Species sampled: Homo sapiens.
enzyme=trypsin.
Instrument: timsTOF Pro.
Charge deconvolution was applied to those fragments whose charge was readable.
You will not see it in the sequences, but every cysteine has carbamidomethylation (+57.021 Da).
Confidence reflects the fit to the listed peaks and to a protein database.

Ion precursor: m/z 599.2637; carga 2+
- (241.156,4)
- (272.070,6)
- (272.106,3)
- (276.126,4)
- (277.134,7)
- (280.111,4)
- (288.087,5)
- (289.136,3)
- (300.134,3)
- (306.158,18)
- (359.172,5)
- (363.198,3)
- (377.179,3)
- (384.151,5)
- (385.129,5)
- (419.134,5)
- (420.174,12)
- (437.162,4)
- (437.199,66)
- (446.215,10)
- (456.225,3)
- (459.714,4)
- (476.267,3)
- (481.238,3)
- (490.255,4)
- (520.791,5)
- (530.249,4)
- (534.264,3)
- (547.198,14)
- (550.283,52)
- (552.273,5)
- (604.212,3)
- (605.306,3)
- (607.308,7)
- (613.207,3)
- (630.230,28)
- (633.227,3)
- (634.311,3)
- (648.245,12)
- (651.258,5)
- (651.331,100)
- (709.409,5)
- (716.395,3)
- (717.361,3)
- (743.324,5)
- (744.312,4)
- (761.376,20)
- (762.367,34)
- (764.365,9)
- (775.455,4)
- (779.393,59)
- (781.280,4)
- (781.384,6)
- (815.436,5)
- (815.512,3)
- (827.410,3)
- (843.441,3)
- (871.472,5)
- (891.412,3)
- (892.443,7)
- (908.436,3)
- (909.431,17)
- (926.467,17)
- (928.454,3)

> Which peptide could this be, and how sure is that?
(-17.03)-QCFQTIMMR
Match probability: 99%
Other contenders: none in contention

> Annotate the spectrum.
y5+ at 651.331; y3+ at 437.199; y6+ at 779.393; y4+ at 550.283; y6-NH3+ at 762.367; b5-H2O+ at 630.230; y6-H2O+ at 761.376; y2+ at 306.158; y7-NH3+ at 909.431; y7+ at 926.467; b4+ at 547.198; b5+ at 648.245; y3-NH3+ at 420.174; b2+ at 272.070; b6-H2O+ at 743.324; internal FQT-H2O at 359.172; b3+ at 419.134; internal FQT at 377.179; y2-NH3+ at 289.136; y5-NH3+ at 634.311

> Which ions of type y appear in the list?
y2, y3, y4, y5, y6 and y7.

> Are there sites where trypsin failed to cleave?
None were missed.

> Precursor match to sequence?
Referenced to the computed m/z of 599.2643, the error is -1.0 ppm.

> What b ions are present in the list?
b2, b3, b4 and b5.